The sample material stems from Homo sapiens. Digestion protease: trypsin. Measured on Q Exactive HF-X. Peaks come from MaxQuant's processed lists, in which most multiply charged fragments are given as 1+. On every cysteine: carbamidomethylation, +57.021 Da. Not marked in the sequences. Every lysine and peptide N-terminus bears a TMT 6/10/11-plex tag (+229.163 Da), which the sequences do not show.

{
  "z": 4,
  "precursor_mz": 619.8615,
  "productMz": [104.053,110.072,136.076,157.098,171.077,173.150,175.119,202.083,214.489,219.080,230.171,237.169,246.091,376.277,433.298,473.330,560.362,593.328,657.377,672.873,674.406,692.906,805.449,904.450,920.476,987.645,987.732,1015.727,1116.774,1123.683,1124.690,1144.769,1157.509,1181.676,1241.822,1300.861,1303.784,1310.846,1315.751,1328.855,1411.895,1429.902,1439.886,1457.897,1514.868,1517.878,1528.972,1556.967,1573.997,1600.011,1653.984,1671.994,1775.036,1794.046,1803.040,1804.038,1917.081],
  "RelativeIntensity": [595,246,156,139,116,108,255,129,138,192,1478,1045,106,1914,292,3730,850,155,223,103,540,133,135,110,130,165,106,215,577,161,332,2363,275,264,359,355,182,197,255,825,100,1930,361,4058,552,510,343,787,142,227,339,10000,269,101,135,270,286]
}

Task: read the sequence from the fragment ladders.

The precursor, m/z 619.8615 with charge state 4+, has neutral mass 2475.417 Da.

y ladder, starting at 19.018 for water plus a proton, read from the C-terminus:
y1 376.277: +357.259 = K(+229.16)
y2 473.330: +97.053 = P
y3 560.362: +87.032 = S
y4 674.406: +114.044 = N
y5 805.449: +131.043 = M
y6 920.476: +115.027 = D
Gap between the last y ion and the whole peptide (MH+): 1555.95 = an unread stretch

The b series goes from the N-terminus, and its starting value is a proton (1.007):
b(n) 1015.727: +1014.720 = an unread stretch
b(n) 1144.769: +129.042 = E
b(n) 1241.822: +97.053 = P
b(n) 1328.855: +87.033 = S
b(n) 1457.897: +129.042 = E
b(n) 1556.967: +99.070 = V
b(n) 1671.994: +115.027 = D
b(n) 1803.040: +131.046 = M
b(n) 1917.081: +114.041 = N
Subtract the last b ion from the whole peptide (MH+, less water): 541.33 = an unread stretch

The steps fix [1014.720]EPSEVDMNSPK, where a mass stands for residues that they leave open.

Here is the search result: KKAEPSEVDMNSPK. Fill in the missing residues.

Gap 1014.720 -> [TMT6plex]-K[TMT6plex]K[TMT6plex]A (1014.716)
Its calculated mass is 2475.418 Da, and the precursor gives 2475.417.

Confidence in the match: near certain
Fragment matches: 104.053 [Imm-M]; 202.083 [internal NS]; 230.171 [whole tag]; 237.169 [y2++]; 246.091 [internal MN]; 376.277 [y1]; 473.330 [y2]; 560.362 [y3]; 657.377 [y4-NH3]; 674.406 [y4]; 805.449 [y5]; 920.476 [y6]; 987.732 [a3]; 1015.727 [b3]; 1116.774 [a4]; 1144.769 [b4]; 1241.822 [b5]; 1300.861 [a6]; 1310.846 [b6-H2O]; 1328.855 [b6]; 1429.902 [a7]; 1439.886 [b7-H2O]; 1457.897 [b7]; 1528.972 [a8]; 1556.967 [b8]; 1653.984 [b9-H2O]; 1671.994 [b9]; 1775.036 [a10]; 1803.040 [b10]; 1804.038 [b10 M+1]; 1917.081 [b11]